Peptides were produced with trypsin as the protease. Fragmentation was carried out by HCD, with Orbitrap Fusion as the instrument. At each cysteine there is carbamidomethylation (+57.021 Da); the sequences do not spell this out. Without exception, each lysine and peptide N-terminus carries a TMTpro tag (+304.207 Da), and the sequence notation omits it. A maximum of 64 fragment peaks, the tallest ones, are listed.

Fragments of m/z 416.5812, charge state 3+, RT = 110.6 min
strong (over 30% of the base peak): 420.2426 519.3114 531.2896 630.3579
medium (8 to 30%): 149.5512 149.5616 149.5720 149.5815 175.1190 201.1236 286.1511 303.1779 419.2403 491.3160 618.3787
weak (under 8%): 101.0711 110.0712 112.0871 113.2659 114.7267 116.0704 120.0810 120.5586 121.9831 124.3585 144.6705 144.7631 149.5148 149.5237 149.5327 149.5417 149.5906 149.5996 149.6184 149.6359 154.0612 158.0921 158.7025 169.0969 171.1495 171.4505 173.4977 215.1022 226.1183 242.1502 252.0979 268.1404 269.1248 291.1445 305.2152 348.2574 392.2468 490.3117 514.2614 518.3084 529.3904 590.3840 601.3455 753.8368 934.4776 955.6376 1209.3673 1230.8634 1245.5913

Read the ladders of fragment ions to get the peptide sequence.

The precursor appears at m/z 416.5812 with charge 3+; its neutral mass is 1246.722 Da.

y-ion series, C-terminus onward, starting at 19.018 (water plus a proton):
y1 175.1190: +156.1012 = R
y2 303.1779: +128.0589 = Q
y4 531.2896: +228.1117 = a gap consistent with D + L/I, or E + V, or M + P
y5 630.3579: +99.0683 = V
Intact peptide (MH+) less the final y ion: 617.37 = a stretch that the mass alone does not identify

b ions in order from the N-terminus, measured from a proton (1.007):
b1 420.2426: +419.2353 = D with the terminal +304.21
b2 519.3114: +99.0688 = V
b3 618.3787: +99.0673 = V

So far the sequence reads DVVV[228.1117]QR, with masses in place of the unread parts.

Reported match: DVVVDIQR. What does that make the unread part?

228.1117 Da is DI, whose residues add up to 228.111.
The whole peptide comes to 1246.721 Da, against 1246.722 measured.

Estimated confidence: 0.98
Annotated peaks: {"101.0711": "imm. Q", "112.0871": "imm. R-NH3", "158.0921": "y1-NH3", "175.1190": "y1", "215.1022": "int VD", "242.1502": "int IQ", "286.1511": "y2-NH3", "303.1779": "y2", "305.2152": "whole tag", "392.2468": "a1", "420.2426": "b1", "491.3160": "a2", "514.2614": "y4-NH3", "519.3114": "b2", "531.2896": "y4", "590.3840": "a3", "618.3787": "b3", "630.3579": "y5"}